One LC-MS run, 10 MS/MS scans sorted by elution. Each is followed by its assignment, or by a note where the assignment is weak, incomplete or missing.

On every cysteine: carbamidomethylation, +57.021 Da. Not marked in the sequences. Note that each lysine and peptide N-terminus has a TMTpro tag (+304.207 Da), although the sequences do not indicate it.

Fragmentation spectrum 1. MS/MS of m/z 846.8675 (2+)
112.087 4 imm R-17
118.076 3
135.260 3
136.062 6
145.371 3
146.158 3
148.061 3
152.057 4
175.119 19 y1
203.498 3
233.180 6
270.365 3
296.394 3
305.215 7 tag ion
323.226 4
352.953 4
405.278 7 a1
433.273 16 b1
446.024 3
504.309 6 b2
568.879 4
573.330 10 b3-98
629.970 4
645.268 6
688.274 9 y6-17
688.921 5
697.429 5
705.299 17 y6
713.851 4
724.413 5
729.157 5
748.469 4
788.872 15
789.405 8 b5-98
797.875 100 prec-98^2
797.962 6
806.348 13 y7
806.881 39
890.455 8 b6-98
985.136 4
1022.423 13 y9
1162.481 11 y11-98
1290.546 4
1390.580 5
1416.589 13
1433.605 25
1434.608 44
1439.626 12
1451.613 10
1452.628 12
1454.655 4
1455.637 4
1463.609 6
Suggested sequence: QAS[Phospho]SETPGCTDR
Confidence: firm
Mods: phosphorylation on S3 | Elemental formula: C57[13C]7H107N18[15N]2O29PS | Order not shown by the fragments: S4-E5, P7-D11

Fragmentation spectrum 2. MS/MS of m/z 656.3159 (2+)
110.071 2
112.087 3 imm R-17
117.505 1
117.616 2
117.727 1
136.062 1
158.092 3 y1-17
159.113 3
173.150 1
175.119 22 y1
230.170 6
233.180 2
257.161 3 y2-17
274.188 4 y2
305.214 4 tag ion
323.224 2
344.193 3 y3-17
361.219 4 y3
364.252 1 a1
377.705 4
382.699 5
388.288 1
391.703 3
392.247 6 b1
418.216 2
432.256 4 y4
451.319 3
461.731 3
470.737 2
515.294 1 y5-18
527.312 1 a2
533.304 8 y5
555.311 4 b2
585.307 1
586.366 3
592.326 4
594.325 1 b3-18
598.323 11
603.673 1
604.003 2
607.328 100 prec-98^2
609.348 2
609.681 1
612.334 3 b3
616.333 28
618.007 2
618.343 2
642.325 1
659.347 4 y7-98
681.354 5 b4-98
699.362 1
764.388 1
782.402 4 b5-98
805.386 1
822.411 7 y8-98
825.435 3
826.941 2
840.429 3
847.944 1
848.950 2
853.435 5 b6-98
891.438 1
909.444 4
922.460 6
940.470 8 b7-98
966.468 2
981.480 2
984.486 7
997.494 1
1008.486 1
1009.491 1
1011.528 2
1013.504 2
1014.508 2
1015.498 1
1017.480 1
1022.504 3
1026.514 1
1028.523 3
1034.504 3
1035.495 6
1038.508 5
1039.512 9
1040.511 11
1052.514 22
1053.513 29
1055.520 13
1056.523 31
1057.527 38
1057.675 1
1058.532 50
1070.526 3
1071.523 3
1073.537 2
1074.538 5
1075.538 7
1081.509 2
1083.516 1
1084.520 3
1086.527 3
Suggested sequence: SYGS[Phospho]TASVR
Confidence: fair
Also possible: SYGST[Phospho]ASVR (speculative)
Localization is not certain.

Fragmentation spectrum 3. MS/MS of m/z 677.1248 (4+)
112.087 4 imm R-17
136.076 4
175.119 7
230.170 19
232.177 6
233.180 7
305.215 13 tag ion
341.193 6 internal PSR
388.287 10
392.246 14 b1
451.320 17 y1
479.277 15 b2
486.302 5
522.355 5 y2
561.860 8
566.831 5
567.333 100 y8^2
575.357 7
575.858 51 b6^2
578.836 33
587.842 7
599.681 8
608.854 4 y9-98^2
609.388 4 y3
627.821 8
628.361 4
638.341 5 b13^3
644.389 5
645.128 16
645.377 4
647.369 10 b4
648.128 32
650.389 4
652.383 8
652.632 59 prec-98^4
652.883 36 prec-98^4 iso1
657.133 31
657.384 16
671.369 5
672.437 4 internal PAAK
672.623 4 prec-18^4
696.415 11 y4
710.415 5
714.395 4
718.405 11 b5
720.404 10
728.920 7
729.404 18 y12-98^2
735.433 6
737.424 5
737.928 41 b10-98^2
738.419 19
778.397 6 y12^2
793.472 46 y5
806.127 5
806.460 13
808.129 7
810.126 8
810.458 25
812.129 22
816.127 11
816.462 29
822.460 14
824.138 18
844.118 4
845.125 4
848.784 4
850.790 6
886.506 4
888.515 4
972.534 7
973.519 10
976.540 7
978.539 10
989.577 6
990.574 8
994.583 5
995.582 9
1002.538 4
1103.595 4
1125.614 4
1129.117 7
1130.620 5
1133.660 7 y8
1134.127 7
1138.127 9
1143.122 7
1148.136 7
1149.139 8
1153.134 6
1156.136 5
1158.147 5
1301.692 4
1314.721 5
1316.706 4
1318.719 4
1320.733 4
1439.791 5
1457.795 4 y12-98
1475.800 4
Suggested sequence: SSPAAKPGST[Phospho]PSRPSSAK
Confidence: good
Mods: phosphorylation on T10 | Elemental formula: C95[13C]21H197N26[15N]6O38P | Order not shown by the fragments: P3-A4, P7-T10, P11-R13

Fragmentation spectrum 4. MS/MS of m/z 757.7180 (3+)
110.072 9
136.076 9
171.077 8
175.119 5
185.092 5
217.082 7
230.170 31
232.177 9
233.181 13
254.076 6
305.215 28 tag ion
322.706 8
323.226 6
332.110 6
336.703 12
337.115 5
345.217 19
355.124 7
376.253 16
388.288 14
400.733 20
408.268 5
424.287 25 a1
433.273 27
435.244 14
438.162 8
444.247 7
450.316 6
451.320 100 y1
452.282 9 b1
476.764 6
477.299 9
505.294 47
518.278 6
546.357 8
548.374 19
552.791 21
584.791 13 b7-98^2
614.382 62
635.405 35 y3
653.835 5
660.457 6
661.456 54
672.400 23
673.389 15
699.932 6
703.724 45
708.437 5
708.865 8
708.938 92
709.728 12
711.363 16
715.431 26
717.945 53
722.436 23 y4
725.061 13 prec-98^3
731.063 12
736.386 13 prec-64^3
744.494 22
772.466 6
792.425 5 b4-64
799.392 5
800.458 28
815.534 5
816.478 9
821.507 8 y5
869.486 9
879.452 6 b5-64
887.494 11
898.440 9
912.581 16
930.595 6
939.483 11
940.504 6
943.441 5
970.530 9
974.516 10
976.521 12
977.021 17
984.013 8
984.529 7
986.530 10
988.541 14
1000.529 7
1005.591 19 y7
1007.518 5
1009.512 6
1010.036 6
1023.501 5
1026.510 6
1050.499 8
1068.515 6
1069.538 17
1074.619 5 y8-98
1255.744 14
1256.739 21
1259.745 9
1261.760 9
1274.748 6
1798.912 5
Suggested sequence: FM[Oxidation]EQSRS[Phospho]PSVSPSK
Confidence: good
Mods: oxidation on M2 and phosphorylation on S7 | Elemental formula: C82[13C]14H158N21[15N]4O33PS | Order not shown by the fragments: M2-S7, P8-S9, P12-S13

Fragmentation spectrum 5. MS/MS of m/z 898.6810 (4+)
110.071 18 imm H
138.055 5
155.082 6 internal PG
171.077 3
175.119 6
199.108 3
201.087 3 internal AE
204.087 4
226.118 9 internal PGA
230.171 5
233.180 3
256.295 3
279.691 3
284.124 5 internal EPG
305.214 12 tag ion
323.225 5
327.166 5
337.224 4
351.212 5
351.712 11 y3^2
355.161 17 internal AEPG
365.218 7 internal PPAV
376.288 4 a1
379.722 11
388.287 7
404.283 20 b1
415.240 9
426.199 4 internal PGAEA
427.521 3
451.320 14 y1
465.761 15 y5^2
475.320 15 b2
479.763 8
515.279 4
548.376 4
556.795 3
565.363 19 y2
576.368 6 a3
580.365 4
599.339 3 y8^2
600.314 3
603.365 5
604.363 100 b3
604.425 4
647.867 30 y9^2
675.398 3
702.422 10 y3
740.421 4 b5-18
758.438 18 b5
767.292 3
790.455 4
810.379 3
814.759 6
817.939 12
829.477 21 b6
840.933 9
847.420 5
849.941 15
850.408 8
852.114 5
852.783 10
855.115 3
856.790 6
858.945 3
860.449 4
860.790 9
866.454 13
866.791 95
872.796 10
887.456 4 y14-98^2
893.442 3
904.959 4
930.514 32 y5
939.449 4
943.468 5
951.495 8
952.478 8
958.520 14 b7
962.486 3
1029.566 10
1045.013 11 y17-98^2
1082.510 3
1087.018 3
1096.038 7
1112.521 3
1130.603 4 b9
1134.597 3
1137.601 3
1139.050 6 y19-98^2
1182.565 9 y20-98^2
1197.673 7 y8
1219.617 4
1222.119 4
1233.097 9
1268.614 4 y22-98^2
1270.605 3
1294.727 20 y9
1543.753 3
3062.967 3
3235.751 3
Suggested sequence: VAEPGAEATSSTGEES[Phospho]GSEHPPAVPMHNK
Confidence: tentative
Also possible: VAEPGAEATSSTGEESGS[Phospho]EHPPAVPMHNK (tentative)
Localization is not certain.

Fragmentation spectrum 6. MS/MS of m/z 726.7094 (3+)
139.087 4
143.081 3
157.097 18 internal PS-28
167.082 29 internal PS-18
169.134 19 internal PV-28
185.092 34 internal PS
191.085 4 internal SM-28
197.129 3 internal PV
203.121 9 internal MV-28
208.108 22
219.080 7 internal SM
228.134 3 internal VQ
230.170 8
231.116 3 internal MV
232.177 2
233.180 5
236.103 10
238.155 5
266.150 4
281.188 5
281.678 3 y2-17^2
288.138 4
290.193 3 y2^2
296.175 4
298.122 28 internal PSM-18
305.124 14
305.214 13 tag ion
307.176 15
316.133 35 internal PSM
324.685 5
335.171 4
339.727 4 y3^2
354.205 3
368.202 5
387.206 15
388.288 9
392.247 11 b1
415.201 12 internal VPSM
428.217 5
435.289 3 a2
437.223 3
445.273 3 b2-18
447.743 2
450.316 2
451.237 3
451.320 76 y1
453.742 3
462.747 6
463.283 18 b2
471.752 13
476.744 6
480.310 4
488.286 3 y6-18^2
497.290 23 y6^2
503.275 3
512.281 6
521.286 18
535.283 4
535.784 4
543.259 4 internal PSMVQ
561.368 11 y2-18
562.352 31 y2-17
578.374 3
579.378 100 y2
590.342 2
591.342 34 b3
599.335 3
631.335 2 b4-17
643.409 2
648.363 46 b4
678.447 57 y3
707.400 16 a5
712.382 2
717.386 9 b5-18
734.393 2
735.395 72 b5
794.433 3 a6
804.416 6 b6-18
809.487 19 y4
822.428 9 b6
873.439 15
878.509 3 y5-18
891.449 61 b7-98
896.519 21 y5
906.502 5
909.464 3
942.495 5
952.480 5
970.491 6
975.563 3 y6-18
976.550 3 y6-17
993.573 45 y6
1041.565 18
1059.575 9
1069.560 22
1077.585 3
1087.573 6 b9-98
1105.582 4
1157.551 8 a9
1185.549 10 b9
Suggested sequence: SAQGSSS[Phospho]PVPSMVQK
Confidence: firm
Mods: phosphorylation on S7 | Elemental formula: C77[13C]14H155N20[15N]4O32PS | Order not shown by the fragments: S7-V9

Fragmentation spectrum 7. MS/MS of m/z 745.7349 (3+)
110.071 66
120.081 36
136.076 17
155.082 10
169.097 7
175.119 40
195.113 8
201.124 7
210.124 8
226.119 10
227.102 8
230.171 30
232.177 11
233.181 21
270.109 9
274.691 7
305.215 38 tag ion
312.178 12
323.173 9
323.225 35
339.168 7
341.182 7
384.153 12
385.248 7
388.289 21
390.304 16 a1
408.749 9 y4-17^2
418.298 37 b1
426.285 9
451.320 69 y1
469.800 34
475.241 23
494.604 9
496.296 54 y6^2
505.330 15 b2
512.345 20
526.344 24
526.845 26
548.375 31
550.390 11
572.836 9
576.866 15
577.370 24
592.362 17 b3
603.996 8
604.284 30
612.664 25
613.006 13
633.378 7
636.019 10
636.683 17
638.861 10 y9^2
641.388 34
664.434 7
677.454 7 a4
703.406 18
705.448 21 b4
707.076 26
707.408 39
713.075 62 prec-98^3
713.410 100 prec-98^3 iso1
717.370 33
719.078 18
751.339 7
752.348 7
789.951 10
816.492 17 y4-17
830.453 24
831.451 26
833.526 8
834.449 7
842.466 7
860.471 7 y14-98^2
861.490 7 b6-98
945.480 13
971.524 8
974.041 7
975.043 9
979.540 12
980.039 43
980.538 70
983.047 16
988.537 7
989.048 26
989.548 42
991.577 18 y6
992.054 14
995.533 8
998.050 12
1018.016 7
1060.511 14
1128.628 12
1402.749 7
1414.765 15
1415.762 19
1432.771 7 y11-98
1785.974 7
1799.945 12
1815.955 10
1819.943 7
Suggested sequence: LSSLSS[Phospho]LGDSAPERK
Confidence: tentative
Also possible: LSSLS[Phospho]SLGDSAPERK (tentative)
Localization is not certain.

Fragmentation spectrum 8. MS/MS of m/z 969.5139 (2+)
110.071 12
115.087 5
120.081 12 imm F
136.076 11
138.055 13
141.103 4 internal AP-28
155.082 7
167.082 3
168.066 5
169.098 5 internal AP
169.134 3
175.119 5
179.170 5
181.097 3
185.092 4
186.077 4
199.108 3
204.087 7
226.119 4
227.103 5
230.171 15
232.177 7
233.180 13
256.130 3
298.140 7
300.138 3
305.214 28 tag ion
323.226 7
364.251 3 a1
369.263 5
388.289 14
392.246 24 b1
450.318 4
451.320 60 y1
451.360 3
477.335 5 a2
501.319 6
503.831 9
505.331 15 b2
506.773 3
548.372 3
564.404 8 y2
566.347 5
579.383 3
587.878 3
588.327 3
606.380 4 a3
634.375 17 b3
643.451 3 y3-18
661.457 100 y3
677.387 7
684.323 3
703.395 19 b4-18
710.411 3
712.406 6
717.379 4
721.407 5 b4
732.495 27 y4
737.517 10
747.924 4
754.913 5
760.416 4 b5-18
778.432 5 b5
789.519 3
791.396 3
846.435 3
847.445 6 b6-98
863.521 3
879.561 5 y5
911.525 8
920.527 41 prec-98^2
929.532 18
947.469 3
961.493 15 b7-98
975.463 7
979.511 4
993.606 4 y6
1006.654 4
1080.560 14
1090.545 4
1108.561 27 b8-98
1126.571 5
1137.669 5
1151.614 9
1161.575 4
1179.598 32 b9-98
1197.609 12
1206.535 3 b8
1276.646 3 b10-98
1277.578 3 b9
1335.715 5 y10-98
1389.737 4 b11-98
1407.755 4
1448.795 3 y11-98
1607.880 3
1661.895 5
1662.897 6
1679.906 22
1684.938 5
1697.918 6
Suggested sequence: SLESGS[Phospho]NFAPLK
Confidence: good
Also possible: SLES[Phospho]GSNFAPLK (speculative)
Localization is not certain.
Mods: phosphorylation on S6 | Elemental formula: C71[13C]14H139N16[15N]4O28P | Order not shown by the fragments: none

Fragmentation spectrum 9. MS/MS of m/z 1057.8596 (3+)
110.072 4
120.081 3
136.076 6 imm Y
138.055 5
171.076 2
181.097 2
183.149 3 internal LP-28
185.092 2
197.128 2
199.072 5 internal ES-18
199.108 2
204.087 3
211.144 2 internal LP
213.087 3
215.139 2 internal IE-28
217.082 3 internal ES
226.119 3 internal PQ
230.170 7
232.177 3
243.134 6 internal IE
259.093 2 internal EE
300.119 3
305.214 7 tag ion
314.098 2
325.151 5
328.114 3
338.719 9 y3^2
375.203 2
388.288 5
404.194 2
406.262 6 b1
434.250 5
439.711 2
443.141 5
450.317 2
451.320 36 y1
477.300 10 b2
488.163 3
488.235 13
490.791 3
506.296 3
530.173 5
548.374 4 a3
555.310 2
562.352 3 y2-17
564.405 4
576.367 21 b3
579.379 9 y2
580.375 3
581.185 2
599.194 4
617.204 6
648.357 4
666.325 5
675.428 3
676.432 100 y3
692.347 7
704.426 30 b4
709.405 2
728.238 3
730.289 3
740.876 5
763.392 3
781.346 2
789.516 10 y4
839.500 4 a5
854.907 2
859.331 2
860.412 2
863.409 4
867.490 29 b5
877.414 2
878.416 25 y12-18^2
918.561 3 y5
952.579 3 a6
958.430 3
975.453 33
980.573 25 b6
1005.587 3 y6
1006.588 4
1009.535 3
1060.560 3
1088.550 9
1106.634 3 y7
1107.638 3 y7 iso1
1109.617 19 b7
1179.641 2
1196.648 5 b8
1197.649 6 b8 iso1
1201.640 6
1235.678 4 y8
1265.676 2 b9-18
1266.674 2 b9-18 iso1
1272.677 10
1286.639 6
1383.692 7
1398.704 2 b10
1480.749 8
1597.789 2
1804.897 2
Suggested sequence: TAVQYIESSDS[Phospho]EEIETSELPQK
Confidence: good
Also possible: TAVQYIESS[Phospho]DSEEIETSELPQK (speculative)
Localization is not certain.
Mods: phosphorylation on S11 | Elemental formula: C121[13C]14H218N27[15N]4O53P | Order not shown by the fragments: S9-D10, S11-I14

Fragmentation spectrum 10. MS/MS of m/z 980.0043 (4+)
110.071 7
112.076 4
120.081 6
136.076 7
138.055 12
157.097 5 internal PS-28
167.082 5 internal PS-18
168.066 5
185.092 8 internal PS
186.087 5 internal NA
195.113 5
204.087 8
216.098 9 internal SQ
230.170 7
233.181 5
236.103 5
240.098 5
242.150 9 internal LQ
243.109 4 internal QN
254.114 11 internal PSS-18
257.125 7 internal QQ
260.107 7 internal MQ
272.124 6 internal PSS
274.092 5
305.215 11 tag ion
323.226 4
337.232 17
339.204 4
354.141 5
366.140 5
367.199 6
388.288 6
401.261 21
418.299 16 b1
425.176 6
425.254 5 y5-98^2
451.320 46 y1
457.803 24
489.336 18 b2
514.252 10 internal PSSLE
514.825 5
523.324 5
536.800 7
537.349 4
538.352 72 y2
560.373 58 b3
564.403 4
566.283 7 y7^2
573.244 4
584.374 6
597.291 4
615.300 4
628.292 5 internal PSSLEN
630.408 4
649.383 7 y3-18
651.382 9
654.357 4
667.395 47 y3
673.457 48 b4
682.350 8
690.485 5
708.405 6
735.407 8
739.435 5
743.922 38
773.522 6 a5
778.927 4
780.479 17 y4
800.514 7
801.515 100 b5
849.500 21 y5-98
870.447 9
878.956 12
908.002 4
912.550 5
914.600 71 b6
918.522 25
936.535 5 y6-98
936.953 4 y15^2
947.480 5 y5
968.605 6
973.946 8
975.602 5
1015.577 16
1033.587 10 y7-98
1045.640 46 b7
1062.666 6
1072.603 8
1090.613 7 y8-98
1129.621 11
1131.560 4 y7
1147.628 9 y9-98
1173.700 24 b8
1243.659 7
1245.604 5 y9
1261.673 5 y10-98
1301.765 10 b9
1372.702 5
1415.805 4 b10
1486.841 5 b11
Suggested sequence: LAALQLMQQNASQLETPSSLENGGPSS[Phospho]LESK
Confidence: firm
Mods: phosphorylation on S27 | Elemental formula: C151[13C]14H277N40[15N]4O60PS | Order not shown by the fragments: S12-T16, P17-N22, P25-S26

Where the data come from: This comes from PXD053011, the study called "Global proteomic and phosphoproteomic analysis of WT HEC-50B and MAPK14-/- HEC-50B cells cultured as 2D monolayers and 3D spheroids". The sample comes from Homo sapiens. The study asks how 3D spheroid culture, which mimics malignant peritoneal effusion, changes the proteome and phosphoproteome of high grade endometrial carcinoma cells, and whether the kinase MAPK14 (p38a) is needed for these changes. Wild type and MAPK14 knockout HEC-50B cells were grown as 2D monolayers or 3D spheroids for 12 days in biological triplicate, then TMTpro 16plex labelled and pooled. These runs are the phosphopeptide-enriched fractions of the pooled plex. Sample details: strain: HEC-50B; material: cells; time: 12 days culture; extract: phosphopeptides (Fe-NTA enrichment); mixed conditions: wild type and MAPK14 knockout, 2D monolayer and 3D spheroid; fraction: 2. Digested with trypsin. MS instrument: Orbitrap Exploris 480 | fragmentation: HCD.